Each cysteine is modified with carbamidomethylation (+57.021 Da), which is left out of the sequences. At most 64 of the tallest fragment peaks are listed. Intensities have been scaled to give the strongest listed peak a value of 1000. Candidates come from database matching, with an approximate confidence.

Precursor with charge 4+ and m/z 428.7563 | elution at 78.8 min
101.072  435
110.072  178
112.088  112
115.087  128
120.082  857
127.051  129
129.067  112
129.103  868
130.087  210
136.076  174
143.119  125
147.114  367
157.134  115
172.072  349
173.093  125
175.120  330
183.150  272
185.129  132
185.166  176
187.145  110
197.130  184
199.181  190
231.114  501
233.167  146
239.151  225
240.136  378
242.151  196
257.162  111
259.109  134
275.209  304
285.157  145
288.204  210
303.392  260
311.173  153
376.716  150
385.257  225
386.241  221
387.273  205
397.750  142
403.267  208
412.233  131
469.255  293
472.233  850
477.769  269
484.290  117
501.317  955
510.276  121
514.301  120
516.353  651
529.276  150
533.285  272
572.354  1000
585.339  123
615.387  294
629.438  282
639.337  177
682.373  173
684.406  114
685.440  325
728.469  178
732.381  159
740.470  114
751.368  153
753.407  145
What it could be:
* QFGRPLAANQLIQKK [strong, 90%]
Elemental formula: C77H130N24O20
Precursor mass error: +3.9 ppm
Matched intensity: 42%
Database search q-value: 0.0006
Species: Drosophila melanogaster
Measured neutral mass: 1710.996 Da
Residues the ladder does not order: Q1-Q10
Explained peaks: a1 at 101.072, imm. R-NH3 at 112.088, imm. F at 120.082, y1-H2O at 129.103, y1-NH3 at 130.087, y1 at 147.114, b2-NH3 at 259.109, y2 at 275.209, b7-H2O^2 at 376.716, y3-H2O at 385.257, y3-NH3 at 386.241, y3 at 403.267, b8-H2O^2 at 412.233, b9-H2O^2 at 469.255, b4-NH3 at 472.233, y4 at 516.353, b10-H2O^2 at 533.285, y5 at 629.438, b6-NH3 at 682.373, y6-NH3 at 740.470, b7-NH3 at 753.407

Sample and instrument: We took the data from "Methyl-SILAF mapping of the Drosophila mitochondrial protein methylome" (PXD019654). The analysed material came from Drosophila melanogaster. The proteins were cleaved with trypsin. The fragmentation method was HCD.